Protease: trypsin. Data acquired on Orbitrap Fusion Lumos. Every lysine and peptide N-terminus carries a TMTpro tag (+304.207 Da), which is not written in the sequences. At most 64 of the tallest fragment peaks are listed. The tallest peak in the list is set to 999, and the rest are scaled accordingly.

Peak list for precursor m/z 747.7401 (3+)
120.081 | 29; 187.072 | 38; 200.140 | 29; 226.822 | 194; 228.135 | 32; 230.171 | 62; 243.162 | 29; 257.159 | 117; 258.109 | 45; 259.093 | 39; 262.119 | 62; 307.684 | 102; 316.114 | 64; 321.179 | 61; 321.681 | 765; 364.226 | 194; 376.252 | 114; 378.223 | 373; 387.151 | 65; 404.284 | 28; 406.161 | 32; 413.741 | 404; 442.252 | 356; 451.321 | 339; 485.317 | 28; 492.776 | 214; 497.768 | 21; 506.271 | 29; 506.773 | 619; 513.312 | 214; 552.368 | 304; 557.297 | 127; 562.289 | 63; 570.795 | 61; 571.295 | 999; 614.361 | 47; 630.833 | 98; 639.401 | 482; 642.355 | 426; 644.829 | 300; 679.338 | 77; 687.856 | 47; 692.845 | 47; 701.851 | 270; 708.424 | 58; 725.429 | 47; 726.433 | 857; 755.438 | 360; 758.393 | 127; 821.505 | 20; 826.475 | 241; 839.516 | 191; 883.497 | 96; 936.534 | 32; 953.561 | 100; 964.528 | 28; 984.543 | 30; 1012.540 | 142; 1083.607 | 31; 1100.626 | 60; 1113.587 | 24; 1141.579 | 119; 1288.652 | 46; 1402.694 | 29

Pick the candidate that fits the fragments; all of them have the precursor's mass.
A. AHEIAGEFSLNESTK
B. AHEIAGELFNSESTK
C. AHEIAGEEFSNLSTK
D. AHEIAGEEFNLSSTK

Answer: D, AHEIAGEEFNLSSTK. Counting the matched b and y ions gives 16 for A, 16 for B, 22 for C and 27 for D.

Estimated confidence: 99%
Peak annotations:
m/z 120.081: F immonium
m/z 187.072: internal-GE
m/z 200.140: internal-NL-CO
m/z 228.135: internal-NL
m/z 257.159: b2 2+
m/z 258.109: internal-AGE
m/z 259.093: internal-EE
m/z 262.119: internal-FN
m/z 316.114: internal-GEE
m/z 321.681: b3 2+
m/z 376.252: b1
m/z 378.223: b4 2+
m/z 387.151: internal-AGEE
m/z 406.161: internal-EEF
m/z 413.741: b5 2+
m/z 442.252: b6 2+
m/z 451.321: y1
m/z 485.317: a2
m/z 497.768: b7-H2O 2+
m/z 506.773: b7 2+
m/z 513.312: b2
m/z 552.368: y2
m/z 562.289: b8-H2O 2+
m/z 571.295: b8 2+
m/z 614.361: a3
m/z 639.401: y3
m/z 642.355: b3
m/z 644.829: b9 2+
m/z 692.845: b10-H2O 2+
m/z 701.851: b10 2+
m/z 708.424: y4-H2O
m/z 726.433: y4
m/z 755.438: b4
m/z 758.393: b11 2+
m/z 821.505: y5-H2O
m/z 826.475: b5
m/z 839.516: y5
m/z 883.497: b6
m/z 936.534: y6-NH3
m/z 953.561: y6
m/z 984.543: a7
m/z 1012.540: b7
m/z 1083.607: y7-NH3
m/z 1100.626: y7
m/z 1113.587: a8
m/z 1141.579: b8
m/z 1288.652: b9
m/z 1402.694: b10